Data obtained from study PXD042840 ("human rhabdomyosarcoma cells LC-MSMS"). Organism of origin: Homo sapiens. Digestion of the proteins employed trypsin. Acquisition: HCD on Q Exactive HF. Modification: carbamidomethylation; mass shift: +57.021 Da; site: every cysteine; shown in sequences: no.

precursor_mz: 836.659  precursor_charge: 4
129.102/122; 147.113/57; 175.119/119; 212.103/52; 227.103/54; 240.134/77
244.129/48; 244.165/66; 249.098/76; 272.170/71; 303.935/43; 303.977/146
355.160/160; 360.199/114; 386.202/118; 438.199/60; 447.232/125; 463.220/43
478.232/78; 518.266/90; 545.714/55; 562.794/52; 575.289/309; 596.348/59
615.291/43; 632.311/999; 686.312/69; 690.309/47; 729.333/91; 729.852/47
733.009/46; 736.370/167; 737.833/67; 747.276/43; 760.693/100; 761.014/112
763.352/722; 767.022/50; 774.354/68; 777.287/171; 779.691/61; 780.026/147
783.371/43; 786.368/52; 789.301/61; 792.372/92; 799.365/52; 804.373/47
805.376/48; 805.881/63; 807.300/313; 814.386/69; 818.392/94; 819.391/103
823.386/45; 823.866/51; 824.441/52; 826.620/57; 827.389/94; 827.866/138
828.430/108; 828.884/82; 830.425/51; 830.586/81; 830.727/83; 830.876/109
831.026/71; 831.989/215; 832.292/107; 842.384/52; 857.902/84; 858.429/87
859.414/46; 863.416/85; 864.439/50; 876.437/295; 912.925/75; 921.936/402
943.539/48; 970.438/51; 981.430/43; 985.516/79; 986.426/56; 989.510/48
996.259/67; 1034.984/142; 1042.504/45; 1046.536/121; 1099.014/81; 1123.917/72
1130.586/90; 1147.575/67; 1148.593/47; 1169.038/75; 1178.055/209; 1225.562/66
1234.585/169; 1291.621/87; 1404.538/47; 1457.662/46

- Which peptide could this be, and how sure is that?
  EKGAPPPGEPGLSHSGSEQPEQTGLLMGGASGGAR
Confidence in the match: strong, 95%

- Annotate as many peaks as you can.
  175.119 y1+, 227.103 internal EP, 240.134 b2-H2O+, 355.160 internal EQP, 360.199 y4+, 386.202 b4+, 438.199 internal PGEPG, 447.232 y5+, 478.232 internal PPPGE, 518.266 y6+, 575.289 y7+, 615.291 y8-NH3+, 632.311 y8+, 733.009 b22+++, 763.352 y9+, 823.386 b25+++, 857.902 b18++, 858.429 y10-H2O+, 859.414 y10-NH3+, 863.416 b9+, 876.437 y10+, 912.925 b19-H2O++, 921.936 b19++, 989.510 y11+, 1034.984 b21++, 1046.536 y12+, 1099.014 b22++, 1130.586 b12+, 1147.575 y13+, 1169.038 b24-H2O++, 1178.055 b24++, 1225.562 b25-H2O++, 1234.585 b25++

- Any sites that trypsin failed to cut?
  It contains 1, located after K2.

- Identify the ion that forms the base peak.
  You are looking at y8+ at m/z 632.311, which corresponds to the last 8 residues (GGASGGAR), charge 1+.

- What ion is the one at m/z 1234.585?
  Ion: b25++. m/z: 1234.585. Corresponds to the first 25 residues (EKGAPPPGEPGLSHSGSEQPEQTGL), charge 2+.

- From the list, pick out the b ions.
  b4, b9, b12, b18, b19, b21, b22, b24 and b25.